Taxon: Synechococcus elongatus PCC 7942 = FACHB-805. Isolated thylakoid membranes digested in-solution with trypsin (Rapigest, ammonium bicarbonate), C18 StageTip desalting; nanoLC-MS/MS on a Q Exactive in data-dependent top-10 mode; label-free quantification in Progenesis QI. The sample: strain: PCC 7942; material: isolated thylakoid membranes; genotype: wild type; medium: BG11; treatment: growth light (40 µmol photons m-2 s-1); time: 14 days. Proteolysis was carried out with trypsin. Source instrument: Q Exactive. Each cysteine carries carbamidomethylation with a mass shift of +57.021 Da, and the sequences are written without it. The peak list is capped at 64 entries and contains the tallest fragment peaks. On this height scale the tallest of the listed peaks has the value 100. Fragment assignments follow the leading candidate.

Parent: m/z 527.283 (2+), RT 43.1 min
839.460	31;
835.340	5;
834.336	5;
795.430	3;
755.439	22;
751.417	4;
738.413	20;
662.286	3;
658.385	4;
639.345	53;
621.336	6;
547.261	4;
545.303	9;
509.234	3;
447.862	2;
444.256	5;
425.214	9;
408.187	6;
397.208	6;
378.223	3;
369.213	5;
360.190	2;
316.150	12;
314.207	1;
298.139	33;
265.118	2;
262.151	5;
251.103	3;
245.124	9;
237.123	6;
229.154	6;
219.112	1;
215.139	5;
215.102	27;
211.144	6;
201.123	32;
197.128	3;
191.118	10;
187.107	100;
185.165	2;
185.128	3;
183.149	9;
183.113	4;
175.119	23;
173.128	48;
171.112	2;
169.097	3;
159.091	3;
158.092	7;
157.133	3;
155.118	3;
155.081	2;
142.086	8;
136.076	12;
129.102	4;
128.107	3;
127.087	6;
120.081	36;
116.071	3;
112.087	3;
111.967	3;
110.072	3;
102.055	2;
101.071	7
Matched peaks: 112.087 is imm. R-NH3, 136.076 is imm. Y, 158.092 is y(1)-NH3, 173.128 is internal VT-CO, 175.119 is y(1), 183.113 is internal VT-H2O, 187.107 is a(2), 197.128 is internal LT-H2O, 201.123 is internal VT, 215.102 is b(2), 215.139 is internal LT, 237.123 is internal TY-CO, 245.124 is y(2)-NH3, 251.103 is internal YS, 262.151 is y(2), 265.118 is internal TY, 298.139 is b(3)-H2O, 314.207 is internal TVL, 316.150 is b(3), 397.208 is b(4)-H2O, 408.187 is y(3)-NH3, 425.214 is y(3), 509.234 is y(4)-NH3, 621.336 is y(5)-H2O, 639.345 is y(5), 738.413 is y(6), 839.460 is y(7)
Proposed sequence: DVTVLTYSR (prob. 99%)
Elemental formula: C46H76N12O16
Monoisotopic mass: 1052.5502 Da
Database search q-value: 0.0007
Measured neutral mass: 1052.551 Da
Order not fixed by the main ion series: D1-V2, L5-T6